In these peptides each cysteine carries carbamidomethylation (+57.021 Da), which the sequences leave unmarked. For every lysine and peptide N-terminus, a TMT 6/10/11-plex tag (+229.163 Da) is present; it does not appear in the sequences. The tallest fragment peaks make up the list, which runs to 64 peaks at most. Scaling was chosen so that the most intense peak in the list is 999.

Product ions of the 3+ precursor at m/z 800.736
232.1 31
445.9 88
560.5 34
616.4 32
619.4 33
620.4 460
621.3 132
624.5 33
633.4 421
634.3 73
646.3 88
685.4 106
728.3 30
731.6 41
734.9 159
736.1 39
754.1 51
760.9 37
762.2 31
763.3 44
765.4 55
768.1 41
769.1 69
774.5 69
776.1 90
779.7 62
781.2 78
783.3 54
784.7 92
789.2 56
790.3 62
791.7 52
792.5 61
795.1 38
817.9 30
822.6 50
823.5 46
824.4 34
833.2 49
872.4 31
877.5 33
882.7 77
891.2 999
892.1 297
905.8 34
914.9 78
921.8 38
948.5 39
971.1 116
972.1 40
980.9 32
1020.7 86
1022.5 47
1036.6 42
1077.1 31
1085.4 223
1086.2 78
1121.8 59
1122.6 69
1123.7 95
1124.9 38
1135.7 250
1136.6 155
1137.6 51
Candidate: SSTDNRYPDIQASYLVEGR
Probability: 99%
Also possible: none found
Modified residues: only the fixed ones
Molecular formula: C100[13C]4H163N28[15N]O36
Theoretical neutral mass: 2399.1920 Da
Intensity explained: 51%
Cleavages seen: 9 of 18
Protein match: Centrosomal protein of 192 kDa (CEP192, Q8TEP8)
Position in protein: 50-68
Precursor neutral mass: 2399.186 Da
Order taken from the database: S1-T3, N5-R6, Y7-D9, A12-L15, G18-R19
What each peak is: [(232.1, "y2"), (445.9, "b6 2+"), (620.4, "b4"), (621.3, "b4 isotope"), (633.4, "b9 2+"), (754.1, "b11 2+"), (891.2, "y15 2+"), (948.5, "y16 2+"), (971.1, "b15 2+"), (1020.7, "b16 2+"), (1022.5, "y9"), (1085.4, "b17 2+"), (1135.7, "y10"), (1136.6, "y10 isotope")]

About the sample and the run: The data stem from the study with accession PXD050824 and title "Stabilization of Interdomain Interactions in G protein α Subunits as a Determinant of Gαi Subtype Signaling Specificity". The analysed material came from Homo sapiens. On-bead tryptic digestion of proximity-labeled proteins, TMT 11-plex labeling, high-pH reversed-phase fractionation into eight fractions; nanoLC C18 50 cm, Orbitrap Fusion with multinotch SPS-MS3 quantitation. Enzyme used for proteolysis: trypsin. MS instrument: Orbitrap Fusion | fragmentation: CID. MS2 resolution: low (0.5 m/z tolerance).